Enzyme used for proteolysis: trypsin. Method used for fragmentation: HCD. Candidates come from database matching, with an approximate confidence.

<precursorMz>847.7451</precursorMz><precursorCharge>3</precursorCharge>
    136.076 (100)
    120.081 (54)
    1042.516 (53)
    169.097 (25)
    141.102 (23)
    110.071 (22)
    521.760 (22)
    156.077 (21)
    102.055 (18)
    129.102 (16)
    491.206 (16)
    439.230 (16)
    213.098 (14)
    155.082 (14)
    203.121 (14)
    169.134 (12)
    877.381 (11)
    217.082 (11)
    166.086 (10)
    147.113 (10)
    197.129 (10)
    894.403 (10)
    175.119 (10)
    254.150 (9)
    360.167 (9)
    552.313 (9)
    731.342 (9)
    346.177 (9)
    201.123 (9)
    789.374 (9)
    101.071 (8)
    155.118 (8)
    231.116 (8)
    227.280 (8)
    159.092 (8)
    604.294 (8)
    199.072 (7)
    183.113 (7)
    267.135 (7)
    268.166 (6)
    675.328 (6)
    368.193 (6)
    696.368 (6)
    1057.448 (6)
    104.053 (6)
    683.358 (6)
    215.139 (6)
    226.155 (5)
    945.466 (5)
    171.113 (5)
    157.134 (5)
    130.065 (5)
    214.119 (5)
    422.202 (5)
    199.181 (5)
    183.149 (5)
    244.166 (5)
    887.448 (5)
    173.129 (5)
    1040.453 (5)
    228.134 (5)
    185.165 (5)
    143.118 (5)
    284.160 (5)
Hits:
* VMAENSVYYLSEIPGVNAIMFGH, very strong, 99%
Modified residues: none
Formula: C115H173N27O34S2
Theoretical neutral mass: 2540.2080 Da
Intensity explained: 67%
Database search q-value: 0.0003
Cleavage: one end was not made by the enzyme
Residues whose order the peaks leave open: V1-M2, A3-V7, Y9-I13, G15-V16
Interpreted peaks: immonium E = 102.055 | immonium M = 104.053 | immonium H = 110.071 | immonium F = 120.081 | immonium Y = 136.076 | internal PG = 155.082 | y1 = 156.077 | internal LS-CO = 173.129 | internal LS-H2O = 183.113 | internal SE-H2O = 199.072 | internal LS = 201.123 | a2 = 203.121 | y2 = 213.098 | internal VN = 214.119 | internal SE = 217.082 | b2 = 231.116 | internal PGV = 254.150 | internal IPG = 268.166 | y3 = 360.167 | internal PGVN = 368.193 | internal PGVNA = 439.230 | y4 = 491.206 | y10^2 = 521.760 | internal PGVNAI = 552.313 | y5 = 604.294 | y6 = 675.328 | b7 = 731.342 | y7 = 789.374 | b8-NH3 = 877.381 | b8 = 894.403 | y9 = 945.466 | y10 = 1042.516